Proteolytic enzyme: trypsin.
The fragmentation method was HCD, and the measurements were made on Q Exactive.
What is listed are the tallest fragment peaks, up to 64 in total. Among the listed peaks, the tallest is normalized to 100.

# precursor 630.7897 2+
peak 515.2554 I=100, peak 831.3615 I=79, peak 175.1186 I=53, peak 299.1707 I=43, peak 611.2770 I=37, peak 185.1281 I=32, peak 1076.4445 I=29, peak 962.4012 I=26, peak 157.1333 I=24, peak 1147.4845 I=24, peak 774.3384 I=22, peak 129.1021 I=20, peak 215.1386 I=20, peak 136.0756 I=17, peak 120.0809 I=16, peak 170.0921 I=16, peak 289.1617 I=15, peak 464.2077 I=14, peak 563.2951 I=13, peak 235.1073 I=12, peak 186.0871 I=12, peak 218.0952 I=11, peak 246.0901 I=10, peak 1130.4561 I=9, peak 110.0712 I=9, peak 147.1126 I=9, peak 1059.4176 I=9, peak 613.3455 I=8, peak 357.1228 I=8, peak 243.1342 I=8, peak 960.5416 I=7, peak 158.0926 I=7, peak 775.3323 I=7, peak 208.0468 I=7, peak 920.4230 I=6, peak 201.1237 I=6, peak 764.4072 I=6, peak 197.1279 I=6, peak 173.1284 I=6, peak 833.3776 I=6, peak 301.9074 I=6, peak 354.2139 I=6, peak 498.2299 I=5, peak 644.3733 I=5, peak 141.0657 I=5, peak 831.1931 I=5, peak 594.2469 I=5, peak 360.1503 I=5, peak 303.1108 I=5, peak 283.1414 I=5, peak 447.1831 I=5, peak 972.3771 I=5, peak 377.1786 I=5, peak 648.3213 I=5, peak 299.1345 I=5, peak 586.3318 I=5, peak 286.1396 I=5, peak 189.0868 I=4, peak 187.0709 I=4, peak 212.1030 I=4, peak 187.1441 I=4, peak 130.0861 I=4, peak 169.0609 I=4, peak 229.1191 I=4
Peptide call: IANMGYFSSDR (0.99)
Calculated mass: 1259.5605 Da | Error: +3.5 ppm | Share of listed intensity explained: 58% | Precursor neutral mass: 1259.565 Da | Order taken from the database: S9-D10
Peak assignments: 120.0809: imm(F), 136.0756: imm(Y), 157.1333: a2, 158.0926: y1-NH3, 175.1186: y1, 185.1281: b2, 186.0871: internal-AN, 218.0952: internal-NM-CO, 235.1073: internal-FS, 246.0901: internal-NM, 299.1707: b3, 303.1108: internal-NMG, 360.1503: y3-NH3, 377.1786: y3, 447.1831: y4-NH3, 464.2077: y4, 594.2469: y5-NH3, 611.2770: y5, 774.3384: y6, 831.3615: y7, 962.4012: y8, 1059.4176: y9-NH3, 1076.4445: y9, 1130.4561: y10-NH3, 1147.4845: y10